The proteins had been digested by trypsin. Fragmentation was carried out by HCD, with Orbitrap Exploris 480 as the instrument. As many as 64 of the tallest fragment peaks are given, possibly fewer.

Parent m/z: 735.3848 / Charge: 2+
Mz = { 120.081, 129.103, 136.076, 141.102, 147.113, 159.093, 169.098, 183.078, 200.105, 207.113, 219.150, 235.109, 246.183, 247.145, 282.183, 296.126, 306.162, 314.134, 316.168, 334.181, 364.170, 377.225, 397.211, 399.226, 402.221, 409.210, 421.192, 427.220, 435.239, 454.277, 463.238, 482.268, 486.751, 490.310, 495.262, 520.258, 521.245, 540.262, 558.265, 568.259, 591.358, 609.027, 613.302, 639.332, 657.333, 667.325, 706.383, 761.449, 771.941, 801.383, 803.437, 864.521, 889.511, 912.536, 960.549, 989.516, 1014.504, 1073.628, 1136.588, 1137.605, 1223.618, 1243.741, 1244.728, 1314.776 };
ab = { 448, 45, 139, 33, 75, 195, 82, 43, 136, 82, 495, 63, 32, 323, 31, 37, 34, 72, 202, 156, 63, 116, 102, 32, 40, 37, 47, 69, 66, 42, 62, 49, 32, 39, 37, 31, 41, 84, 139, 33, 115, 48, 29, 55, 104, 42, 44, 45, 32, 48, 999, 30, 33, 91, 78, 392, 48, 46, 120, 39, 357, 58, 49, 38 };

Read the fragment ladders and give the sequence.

Precursor record: m/z 735.3848 | charge 2+ | neutral mass 1468.755 Da.

Series: y; read from: C-terminus; start: water plus a proton (19.018):
y1 147.113: +128.095 = K
y2 246.183: +99.070 = V
y3 377.225: +131.042 = M
y4 490.310: +113.085 = L/I
y5 591.358: +101.048 = T
y6 706.383: +115.025 = D
y7 803.437: +97.054 = P
y8 989.516: +186.079 = W
y9 1136.588: +147.072 = F
y10 1223.618: +87.030 = S
From the last y ion to the whole peptide (MH+): 246.14 = tentatively F + V, order unknown

b series | from N-terminus | start H+ (1.007):
b2 247.145: +246.138 = tentatively F + V, order unknown
b3 334.181: +87.036 = S
b5 667.325: +333.144 = tentatively F + W, order unknown

That gives [246.138 Da]SFWPDTLMVK; these steps do not settle the rest. Read L as L or I.

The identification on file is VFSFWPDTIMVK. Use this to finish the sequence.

VF weighs 246.137, for the gap of 246.138.
The whole peptide comes to 1468.742 Da, against 1468.755 measured.

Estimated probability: 99%
Labelled peaks:
- 147.113: y1
- 246.183: y2
- 377.225: y3
- 490.310: y4
- 591.358: y5
- 706.383: y6
- 803.437: y7
- 402.221: y7++
- 989.516: y8
- 495.262: y8++
- 1136.588: y9
- 1223.618: y10
- 247.145: b2
- 334.181: b3
- 667.325: b5
- 129.103: y1-H2O
- 486.751: y8-NH3++
- 316.168: b3-H2O
- 463.238: b4-H2O
- 219.150: a2
- 639.332: a5
- 207.113: internal FS-CO
- 235.109: internal FS
- 296.126: internal PDT-H2O
- 314.134: internal PDT
- 421.192: internal SFW
- 427.220: internal PDTI
- 558.265: internal PDTIM
- 568.259: internal FSFW
- 657.333: internal PDTIMV
- 120.081: Imm-F
- 159.093: Imm-W
Another precursor seems to contribute: AQLPEGPASYVPALDLAGLIAQGHIHGLK/4 at m/z 734.91, with b2 200.105, y4 454.277, y7 761.449, y8 889.511, y9 960.549, y10 1073.628, y12 1243.741, y13 1314.776